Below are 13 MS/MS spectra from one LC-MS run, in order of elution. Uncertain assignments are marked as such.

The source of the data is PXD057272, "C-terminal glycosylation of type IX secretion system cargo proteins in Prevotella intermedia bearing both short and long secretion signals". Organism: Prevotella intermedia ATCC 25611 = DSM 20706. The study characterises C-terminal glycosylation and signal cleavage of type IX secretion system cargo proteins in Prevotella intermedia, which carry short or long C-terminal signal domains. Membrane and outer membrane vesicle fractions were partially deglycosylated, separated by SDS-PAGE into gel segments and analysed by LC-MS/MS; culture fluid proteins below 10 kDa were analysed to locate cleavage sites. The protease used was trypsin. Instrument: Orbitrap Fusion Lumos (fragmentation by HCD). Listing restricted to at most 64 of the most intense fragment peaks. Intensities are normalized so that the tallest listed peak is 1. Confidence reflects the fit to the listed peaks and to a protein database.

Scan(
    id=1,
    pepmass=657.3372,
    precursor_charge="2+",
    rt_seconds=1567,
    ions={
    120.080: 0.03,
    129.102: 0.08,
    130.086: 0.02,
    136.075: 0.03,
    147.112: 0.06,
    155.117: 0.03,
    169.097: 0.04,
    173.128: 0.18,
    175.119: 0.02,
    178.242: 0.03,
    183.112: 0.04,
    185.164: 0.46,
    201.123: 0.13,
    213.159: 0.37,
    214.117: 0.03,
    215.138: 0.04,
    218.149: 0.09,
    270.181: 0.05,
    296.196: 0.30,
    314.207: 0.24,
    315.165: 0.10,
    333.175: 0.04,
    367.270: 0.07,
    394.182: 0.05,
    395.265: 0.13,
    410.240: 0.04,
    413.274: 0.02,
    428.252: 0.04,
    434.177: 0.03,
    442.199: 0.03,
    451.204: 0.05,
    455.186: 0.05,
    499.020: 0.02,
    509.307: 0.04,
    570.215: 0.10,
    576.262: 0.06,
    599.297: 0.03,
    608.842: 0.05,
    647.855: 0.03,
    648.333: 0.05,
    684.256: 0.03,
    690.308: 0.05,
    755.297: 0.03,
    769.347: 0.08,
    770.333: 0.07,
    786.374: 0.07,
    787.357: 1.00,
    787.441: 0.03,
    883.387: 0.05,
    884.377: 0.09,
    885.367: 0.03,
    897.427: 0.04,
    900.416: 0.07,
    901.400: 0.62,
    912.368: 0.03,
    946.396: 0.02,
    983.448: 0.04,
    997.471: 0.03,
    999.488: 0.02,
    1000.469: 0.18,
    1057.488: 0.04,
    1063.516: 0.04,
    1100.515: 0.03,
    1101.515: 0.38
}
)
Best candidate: VLTVNPNNEN[+0.9840]AK (90%); VLTVNPNN[+0.9840]ENAK (10%)
Matched intensity: 81% | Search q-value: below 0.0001
Ions assigned (best match): 147.11 y1; 218.15 y2; 333.18 y3; 576.26 y5; 690.31 y6; 787.36 y7; 394.18 y7++; 901.40 y8; 451.20 y8++; 1000.47 y9; 1101.52 y10; 213.16 b2; 314.21 b3; 413.27 b4; 129.10 y1-H2O; 130.09 y1-NH3; 201.12 y2-NH3; 315.17 y3-H2O; 769.35 y7-H2O; 770.33 y7-NH3; 883.39 y8-H2O; 884.38 y8-NH3; 442.20 y8-H2O++; 983.45 y9-NH3; 296.20 b3-H2O; 395.27 b4-H2O; 509.31 b5-H2O; 185.16 a2; 648.33 p-H2O++; 214.12 int VN; 215.14 int LT; 428.25 int LTVN; 455.19 int PNNE; 570.22 int PNNEN[+0.9840]

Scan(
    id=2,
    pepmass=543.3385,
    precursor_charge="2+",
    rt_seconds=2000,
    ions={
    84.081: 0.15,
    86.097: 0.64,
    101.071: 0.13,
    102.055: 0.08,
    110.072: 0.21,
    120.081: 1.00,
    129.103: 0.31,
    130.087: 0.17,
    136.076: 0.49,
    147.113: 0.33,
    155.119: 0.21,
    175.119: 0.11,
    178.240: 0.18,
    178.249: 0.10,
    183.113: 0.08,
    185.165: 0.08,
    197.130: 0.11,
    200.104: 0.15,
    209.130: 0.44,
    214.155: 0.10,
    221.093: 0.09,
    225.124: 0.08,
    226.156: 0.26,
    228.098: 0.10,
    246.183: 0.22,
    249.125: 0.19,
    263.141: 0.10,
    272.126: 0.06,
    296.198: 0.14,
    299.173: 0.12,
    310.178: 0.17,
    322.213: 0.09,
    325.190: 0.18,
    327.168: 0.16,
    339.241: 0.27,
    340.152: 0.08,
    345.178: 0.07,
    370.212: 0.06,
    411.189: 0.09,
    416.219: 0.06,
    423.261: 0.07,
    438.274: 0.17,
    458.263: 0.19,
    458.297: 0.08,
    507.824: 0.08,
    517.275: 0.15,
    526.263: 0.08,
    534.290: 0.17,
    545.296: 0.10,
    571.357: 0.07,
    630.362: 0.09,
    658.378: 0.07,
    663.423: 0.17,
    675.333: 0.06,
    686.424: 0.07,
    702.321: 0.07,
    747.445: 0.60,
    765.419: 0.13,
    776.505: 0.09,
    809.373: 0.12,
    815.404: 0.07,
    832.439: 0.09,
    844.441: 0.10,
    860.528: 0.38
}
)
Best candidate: [+26.0157]-AKLPQVIYK (80%); none of these (20%)
Ions assigned: 147.11 y1; 310.18 y2; 423.26 y3; 747.45 y6; 860.53 y7; 226.16 b2; 339.24 b3; 663.42 b6; 776.51 b7; 129.10 y1-H2O; 130.09 y1-NH3; 209.13 b2-NH3; 322.21 b3-NH3; 325.19 int PQV; 438.27 int LPQV; 84.08 immonium K-NH3; 86.10 immonium L/I; 101.07 immonium Q; 136.08 immonium Y

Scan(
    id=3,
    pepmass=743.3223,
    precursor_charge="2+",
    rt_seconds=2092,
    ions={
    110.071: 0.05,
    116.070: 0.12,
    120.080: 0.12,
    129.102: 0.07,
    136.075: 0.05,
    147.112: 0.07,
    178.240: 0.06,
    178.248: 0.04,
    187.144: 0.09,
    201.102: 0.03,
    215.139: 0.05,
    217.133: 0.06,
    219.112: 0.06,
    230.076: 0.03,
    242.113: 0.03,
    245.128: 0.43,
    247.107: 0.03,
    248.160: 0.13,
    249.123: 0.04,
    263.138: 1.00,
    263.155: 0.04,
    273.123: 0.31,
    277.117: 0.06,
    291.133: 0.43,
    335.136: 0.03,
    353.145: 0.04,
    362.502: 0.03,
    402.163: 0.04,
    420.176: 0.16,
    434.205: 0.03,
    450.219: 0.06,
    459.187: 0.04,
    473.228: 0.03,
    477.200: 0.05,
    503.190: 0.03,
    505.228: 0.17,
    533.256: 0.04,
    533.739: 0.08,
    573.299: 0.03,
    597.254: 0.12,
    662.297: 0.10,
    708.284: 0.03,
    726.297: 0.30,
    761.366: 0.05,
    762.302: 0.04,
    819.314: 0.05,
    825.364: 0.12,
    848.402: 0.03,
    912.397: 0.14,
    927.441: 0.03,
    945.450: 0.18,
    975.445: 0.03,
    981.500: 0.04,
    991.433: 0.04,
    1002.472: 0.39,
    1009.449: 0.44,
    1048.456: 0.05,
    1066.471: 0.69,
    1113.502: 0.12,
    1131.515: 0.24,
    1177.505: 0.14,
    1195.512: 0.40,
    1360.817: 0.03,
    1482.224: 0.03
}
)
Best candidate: [+42.0106]-TFEGPSVEM[+15.9949]SDTK (55%); none of these (45%)
Ions assigned: 147.11 y1; 248.16 y2; 450.22 y4; 597.25 y5; 726.30 y6; 825.36 y7; 912.40 y8; 1009.45 y9; 505.23 y9++; 1066.47 y10; 533.74 y10++; 1195.51 y11; 291.13 b2; 420.18 b3; 477.20 b4; 129.10 y1-H2O; 533.26 y5-CH4SO; 662.30 y6-CH4SO; 708.28 y6-H2O; 761.37 y7-CH4SO; 848.40 y8-CH4SO; 945.45 y9-CH4SO; 991.43 y9-H2O; 473.23 y9-CH4SO++; 1002.47 y10-CH4SO; 1048.46 y10-H2O; 1131.52 y11-CH4SO; 1177.51 y11-H2O; 273.12 b2-H2O; 402.16 b3-H2O; 459.19 b4-H2O; 116.07 a1; 263.14 a2; 242.11 int GPS; 249.12 int FE-CO; 277.12 int FE; 120.08 immonium F

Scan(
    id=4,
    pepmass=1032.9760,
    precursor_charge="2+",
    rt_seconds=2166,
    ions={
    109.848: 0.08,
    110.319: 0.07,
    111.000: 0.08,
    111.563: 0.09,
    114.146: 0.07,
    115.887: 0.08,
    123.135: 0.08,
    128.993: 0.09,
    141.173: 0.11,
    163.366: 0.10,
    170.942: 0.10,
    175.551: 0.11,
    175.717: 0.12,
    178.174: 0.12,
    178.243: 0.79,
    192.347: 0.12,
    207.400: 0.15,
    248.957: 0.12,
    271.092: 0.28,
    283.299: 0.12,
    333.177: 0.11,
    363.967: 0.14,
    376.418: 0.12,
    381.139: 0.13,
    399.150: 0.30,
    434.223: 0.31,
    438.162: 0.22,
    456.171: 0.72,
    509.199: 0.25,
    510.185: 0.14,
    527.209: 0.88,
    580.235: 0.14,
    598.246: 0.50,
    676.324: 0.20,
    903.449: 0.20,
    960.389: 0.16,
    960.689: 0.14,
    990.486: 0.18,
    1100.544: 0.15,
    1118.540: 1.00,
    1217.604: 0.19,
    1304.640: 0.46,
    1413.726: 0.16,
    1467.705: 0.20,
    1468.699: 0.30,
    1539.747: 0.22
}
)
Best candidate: [+26.0157]-EDQGAAYSVGASGGLNQTADK (85%); none of these (15%)
Matched intensity: 65% | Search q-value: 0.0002
Ions assigned: 333.18 y3; 434.22 y4; 676.32 y6; 903.45 y9; 990.49 y10; 1118.54 y12; 1217.60 y13; 1304.64 y14; 1467.71 y15; 271.09 b2; 399.15 b3; 456.17 b4; 527.21 b5; 598.25 b6; 381.14 b3-H2O; 438.16 b4-H2O; 509.20 b5-H2O; 510.19 b5-NH3; 580.24 b6-H2O; 1468.70 y15 isotope

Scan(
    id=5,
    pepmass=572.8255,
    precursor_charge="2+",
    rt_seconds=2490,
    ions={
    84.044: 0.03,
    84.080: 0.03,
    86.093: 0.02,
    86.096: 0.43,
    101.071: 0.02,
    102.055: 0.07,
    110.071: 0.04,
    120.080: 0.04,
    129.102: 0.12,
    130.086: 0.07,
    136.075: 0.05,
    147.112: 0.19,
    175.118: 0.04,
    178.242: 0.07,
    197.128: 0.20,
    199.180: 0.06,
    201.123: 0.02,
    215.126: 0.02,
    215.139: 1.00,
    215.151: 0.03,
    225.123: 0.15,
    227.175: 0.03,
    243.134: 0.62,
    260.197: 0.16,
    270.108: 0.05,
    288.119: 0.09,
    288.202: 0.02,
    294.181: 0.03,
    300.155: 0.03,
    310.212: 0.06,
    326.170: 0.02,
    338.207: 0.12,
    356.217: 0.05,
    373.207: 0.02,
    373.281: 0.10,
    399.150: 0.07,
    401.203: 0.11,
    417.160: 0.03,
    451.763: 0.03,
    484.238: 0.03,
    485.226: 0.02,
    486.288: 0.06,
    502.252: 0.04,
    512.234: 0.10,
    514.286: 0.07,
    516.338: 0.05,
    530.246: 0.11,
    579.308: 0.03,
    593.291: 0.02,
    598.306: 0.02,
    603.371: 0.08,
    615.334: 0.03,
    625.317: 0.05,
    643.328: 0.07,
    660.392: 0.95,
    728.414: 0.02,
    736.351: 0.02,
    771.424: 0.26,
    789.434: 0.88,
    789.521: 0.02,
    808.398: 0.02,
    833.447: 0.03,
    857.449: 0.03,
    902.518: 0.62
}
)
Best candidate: ELLEGSE[+14.0157]LIK (90%)
Matched intensity: 80% | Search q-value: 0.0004
Ions assigned: 147.11 y1; 260.20 y2; 373.28 y3; 516.34 y4; 603.37 y5; 660.39 y6; 789.43 y7; 902.52 y8; 451.76 y8++; 243.13 b2; 356.22 b3; 129.10 y1-H2O; 130.09 y1-NH3; 771.42 y7-H2O; 225.12 b2-H2O; 338.21 b3-H2O; 102.06 a1; 215.14 a2; 199.18 int LL-CO; 227.18 int LL; 270.11 int GSE[+14.0157]-H2O; 288.12 int GSE[+14.0157]; 300.16 int LEG; 401.20 int GSE[+14.0157]L; 417.16 int EGSE[+14.0157]; 84.04 immonium E-H2O; 84.08 immonium K-NH3; 86.10 immonium L/I

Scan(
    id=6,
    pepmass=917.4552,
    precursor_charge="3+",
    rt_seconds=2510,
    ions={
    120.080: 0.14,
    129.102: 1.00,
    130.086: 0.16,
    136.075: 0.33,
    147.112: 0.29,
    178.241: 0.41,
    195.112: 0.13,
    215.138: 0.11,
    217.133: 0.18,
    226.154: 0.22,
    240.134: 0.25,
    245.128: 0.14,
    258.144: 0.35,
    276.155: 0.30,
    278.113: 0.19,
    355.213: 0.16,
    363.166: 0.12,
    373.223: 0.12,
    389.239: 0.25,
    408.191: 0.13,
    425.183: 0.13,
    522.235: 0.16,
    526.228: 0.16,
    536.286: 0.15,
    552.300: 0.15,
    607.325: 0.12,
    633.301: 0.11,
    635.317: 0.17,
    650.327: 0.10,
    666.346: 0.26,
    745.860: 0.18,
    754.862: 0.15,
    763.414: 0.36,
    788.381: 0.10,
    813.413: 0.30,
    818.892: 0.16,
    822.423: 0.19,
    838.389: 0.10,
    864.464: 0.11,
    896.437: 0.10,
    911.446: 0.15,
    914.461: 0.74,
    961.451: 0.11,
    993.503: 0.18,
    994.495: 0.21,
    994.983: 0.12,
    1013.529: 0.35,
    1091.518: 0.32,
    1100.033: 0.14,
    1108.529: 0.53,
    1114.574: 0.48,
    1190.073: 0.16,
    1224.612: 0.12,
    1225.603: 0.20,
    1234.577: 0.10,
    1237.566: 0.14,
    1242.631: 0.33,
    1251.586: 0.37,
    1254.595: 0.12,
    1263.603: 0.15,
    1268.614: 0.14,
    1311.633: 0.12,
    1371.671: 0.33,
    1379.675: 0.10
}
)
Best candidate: KPFYNITEDE[+14.0157]KEQTVTFNYLEK (85%); none of these (15%)
Matched intensity: 80% | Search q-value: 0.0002
Ions assigned: 147.11 y1; 276.16 y2; 389.24 y3; 552.30 y4; 666.35 y5; 813.41 y6; 914.46 y7; 1013.53 y8; 1114.57 y9; 1242.63 y10; 1371.67 y11; 1311.63 y21++; 226.15 b2; 373.22 b3; 536.29 b4; 650.33 b5; 763.41 b6; 864.46 b7; 993.50 b8; 1108.53 b9; 1251.59 b10; 1379.68 b11; 754.86 b12++; 818.89 b13++; 1100.03 b18++; 129.10 y1-H2O; 130.09 y1-NH3; 258.14 y2-H2O; 1224.61 y10-H2O; 1225.60 y10-NH3; 1254.60 y20-NH3++; 355.21 b3-H2O; 633.30 b5-NH3; 745.86 b12-H2O++; 911.45 p-H2O+++; 215.14 int IT; 217.13 int PF-CO; 245.13 int PF; 278.11 int YN; 363.17 int TFN; 408.19 int PFY; 425.18 int FYN; 522.24 int PFYN; 526.23 int TFNY; 635.32 int PFYNI; 120.08 immonium F; 136.08 immonium Y

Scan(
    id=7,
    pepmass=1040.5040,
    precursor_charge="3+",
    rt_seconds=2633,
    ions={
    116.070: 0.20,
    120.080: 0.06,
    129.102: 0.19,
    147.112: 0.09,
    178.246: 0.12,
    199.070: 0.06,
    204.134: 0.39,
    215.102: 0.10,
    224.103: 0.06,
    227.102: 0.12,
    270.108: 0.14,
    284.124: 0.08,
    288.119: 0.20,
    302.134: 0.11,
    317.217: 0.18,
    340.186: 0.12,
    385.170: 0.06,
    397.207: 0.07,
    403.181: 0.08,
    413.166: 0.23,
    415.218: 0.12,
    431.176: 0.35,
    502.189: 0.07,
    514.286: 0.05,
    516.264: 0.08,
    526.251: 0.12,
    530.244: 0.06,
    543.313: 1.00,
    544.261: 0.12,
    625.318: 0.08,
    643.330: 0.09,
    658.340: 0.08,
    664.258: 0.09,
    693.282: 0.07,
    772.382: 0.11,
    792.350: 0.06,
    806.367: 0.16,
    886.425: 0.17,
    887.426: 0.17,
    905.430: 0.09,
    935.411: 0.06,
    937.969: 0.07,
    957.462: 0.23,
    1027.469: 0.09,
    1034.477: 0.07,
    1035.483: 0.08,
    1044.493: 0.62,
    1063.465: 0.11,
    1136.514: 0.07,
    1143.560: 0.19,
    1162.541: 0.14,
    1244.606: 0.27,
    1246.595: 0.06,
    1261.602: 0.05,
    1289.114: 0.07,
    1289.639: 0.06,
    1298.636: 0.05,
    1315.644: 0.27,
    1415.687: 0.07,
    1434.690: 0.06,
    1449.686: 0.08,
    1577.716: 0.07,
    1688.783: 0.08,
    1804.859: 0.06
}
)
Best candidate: ESAE[+14.0157]IVGDNYDKIEQVATVSANNDPEIGK (85%); none of these (15%)
Matched intensity: 74% | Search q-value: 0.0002
Ions assigned: 147.11 y1; 204.13 y2; 317.22 y3; 543.31 y5; 658.34 y6; 772.38 y7; 886.43 y8; 957.46 y9; 1044.49 y10; 1143.56 y11; 1244.61 y12; 1315.64 y13; 288.12 b3; 431.18 b4; 544.26 b5; 643.33 b6; 1577.72 b14; 1804.86 b16; 129.10 y1-H2O; 1027.47 y10-NH3; 199.07 b2-H2O; 270.11 b3-H2O; 413.17 b4-H2O; 526.25 b5-H2O; 625.32 b6-H2O; 1449.69 b27-H2O++; 403.18 a4; 516.26 a5; 215.10 int AE[+14.0157]; 227.10 int PE; 284.12 int SAE[+14.0157]-H2O; 302.13 int SAE[+14.0157]; 340.19 int PEI; 397.21 int PEIG; 415.22 int SAE[+14.0157]I; 887.43 y8 isotope

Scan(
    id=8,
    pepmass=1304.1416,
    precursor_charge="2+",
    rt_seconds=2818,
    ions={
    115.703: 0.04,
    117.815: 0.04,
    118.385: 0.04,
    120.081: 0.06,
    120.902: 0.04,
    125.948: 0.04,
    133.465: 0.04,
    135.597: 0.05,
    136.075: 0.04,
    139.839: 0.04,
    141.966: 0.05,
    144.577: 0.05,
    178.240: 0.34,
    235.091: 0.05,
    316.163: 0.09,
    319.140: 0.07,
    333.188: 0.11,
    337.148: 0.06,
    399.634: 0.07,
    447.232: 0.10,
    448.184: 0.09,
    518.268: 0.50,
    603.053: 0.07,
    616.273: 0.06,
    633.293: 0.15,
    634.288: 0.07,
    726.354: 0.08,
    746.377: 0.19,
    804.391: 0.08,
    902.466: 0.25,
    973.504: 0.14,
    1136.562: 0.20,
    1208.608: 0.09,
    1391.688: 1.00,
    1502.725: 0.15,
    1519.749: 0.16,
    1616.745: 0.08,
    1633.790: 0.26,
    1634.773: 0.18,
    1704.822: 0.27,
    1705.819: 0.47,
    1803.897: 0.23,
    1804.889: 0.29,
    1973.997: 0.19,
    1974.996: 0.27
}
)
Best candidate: FNGQ[+0.9840]SVGIVANQPSAYAGVLDANASR (60%); FN[+0.9840]GQSVGIVANQPSAYAGVLDANASR (40%)
Ions assigned (best match): 333.19 y3; 447.23 y4; 518.27 y5; 633.29 y6; 746.38 y7; 902.47 y9; 973.50 y10; 1136.56 y11; 1391.69 y14; 1519.75 y15; 1633.79 y16; 1704.82 y17; 1803.90 y18; 1974.00 y20; 319.14 b3; 448.18 b4; 634.29 b6; 804.39 b8; 1634.77 b16; 1705.82 b17; 1975.00 b20; 316.16 y3-NH3; 1502.73 y15-NH3; 616.27 b6-H2O; 120.08 immonium F; 136.08 immonium Y; 1804.89 y18 isotope

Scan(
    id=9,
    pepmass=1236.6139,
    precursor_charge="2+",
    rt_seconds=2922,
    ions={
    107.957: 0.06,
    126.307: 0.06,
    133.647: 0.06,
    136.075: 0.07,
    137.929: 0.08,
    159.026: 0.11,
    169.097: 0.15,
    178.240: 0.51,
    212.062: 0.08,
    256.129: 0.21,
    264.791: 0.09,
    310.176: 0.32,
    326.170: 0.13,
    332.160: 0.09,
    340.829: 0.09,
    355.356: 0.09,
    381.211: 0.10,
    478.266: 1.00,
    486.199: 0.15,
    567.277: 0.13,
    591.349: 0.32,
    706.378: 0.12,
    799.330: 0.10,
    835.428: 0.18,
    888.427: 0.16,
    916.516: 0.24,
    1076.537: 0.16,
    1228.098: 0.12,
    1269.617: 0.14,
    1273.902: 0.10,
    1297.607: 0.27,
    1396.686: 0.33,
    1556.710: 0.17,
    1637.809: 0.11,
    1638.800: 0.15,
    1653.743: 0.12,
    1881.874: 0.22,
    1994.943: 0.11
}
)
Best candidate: [+42.0106]-VNIESLHGGQGYVC[+57.0215]PIDLPAYK (65%); none of these (35%)
Ions assigned: 310.18 y2; 381.21 y3; 478.27 y4; 591.35 y5; 706.38 y6; 916.52 y8; 1076.54 y9; 1637.81 y15; 256.13 b2; 835.43 b7; 1297.61 b12; 1396.69 b13; 1556.71 b14; 1653.74 b15; 1881.87 b17; 1994.94 b18; 567.28 b5-H2O; 1269.62 a12; 1228.10 p-NH3++; 169.10 int PA; 326.17 int PID; 332.16 int PAY; 486.20 int C[+57.0215]PID; 136.08 immonium Y; 1638.80 y15 isotope

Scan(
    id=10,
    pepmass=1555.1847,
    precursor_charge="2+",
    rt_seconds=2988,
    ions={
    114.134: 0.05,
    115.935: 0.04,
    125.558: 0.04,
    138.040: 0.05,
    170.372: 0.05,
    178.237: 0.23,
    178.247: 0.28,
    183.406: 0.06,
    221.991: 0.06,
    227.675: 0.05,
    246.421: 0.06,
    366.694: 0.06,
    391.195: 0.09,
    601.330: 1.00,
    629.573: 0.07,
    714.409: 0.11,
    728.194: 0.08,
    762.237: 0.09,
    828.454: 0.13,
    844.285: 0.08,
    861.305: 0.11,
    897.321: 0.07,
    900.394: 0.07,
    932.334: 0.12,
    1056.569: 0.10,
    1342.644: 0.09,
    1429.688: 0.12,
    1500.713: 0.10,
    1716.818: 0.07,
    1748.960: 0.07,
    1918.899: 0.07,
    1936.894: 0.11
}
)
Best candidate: [+42.0106]-QNSDC[+57.0215]DVAIQGYTDASGNDDINIPLSER (40%); none of these (60%)
Ions assigned: 391.20 y3; 601.33 y5; 714.41 y6; 828.45 y7; 1056.57 y9; 1342.64 y12; 1429.69 y13; 1500.71 y14; 1716.82 y16; 1936.89 y18; 762.24 b6; 861.31 b7; 932.33 b8; 1918.90 y18-H2O; 844.29 b7-NH3

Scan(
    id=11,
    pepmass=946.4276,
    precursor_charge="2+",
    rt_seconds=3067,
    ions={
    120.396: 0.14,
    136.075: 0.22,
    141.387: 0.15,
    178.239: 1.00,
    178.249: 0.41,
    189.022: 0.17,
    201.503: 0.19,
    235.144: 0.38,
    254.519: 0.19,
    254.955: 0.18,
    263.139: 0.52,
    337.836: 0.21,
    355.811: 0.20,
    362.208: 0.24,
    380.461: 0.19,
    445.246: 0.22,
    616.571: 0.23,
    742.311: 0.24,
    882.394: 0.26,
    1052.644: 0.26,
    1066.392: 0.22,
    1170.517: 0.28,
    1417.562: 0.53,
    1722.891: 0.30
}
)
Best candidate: VYVLSC[+57.0215]IAEDDSW[+31.9898]FR (35%); none of these (65%)
Ions assigned: 742.31 y5; 1170.52 y9; 1417.56 y11; 263.14 b2; 362.21 b3; 235.14 a2; 136.08 immonium Y

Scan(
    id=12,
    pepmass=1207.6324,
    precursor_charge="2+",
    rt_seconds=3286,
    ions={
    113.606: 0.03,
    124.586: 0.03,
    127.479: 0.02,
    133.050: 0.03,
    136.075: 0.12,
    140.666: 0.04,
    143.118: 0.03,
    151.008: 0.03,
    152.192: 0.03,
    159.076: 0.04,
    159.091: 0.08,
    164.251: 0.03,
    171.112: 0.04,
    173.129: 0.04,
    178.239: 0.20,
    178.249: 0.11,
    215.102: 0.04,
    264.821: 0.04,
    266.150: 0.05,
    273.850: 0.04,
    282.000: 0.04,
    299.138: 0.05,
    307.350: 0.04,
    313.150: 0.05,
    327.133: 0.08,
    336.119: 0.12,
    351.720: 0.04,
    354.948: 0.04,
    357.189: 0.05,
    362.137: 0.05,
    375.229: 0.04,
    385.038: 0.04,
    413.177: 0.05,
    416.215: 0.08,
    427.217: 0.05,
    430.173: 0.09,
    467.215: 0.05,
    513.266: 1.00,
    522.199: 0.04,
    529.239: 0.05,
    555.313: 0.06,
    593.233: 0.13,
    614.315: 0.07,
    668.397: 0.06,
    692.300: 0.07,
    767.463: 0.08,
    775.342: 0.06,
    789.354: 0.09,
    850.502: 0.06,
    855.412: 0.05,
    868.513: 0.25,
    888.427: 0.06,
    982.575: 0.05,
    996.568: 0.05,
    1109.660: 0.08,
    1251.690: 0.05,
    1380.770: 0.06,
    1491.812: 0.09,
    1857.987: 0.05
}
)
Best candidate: YGDWAVTIQPLTDKLVTPPASAA (90%)
Matched intensity: 54% | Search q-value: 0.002
Ions assigned: 416.22 y5; 513.27 y6; 614.32 y7; 1380.77 y14; 336.12 b3; 522.20 b4; 593.23 b5; 692.30 b6; 1491.81 y15-NH3; 775.34 b7-H2O; 888.43 b8-H2O; 143.12 int AV-CO; 159.08 int AS; 171.11 int AV; 266.15 int PPA; 357.19 int WAV; 427.22 int PLTD; 430.17 int GDWA; 555.31 int PLTDK; 668.40 int PLTDKL; 136.08 immonium Y; 159.09 immonium W

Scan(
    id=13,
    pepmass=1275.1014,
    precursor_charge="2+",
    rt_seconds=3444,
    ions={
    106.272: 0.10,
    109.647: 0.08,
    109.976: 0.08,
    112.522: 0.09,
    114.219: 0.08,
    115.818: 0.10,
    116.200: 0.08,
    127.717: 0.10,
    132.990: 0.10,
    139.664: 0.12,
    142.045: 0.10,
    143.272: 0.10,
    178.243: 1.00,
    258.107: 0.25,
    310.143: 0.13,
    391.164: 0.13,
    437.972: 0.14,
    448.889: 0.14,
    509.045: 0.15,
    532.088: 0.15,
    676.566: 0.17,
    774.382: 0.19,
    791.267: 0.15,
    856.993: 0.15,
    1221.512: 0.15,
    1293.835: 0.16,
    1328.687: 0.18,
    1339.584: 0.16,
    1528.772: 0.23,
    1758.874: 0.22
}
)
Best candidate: DFQEGTLTEAEAQELIDHIVM[+31.9898]K (35%); none of these (65%)
Ions assigned: 310.14 y2; 774.38 y6; 1328.69 y11; 1528.77 y13; 1758.87 y15; 391.16 b3; 1221.51 b11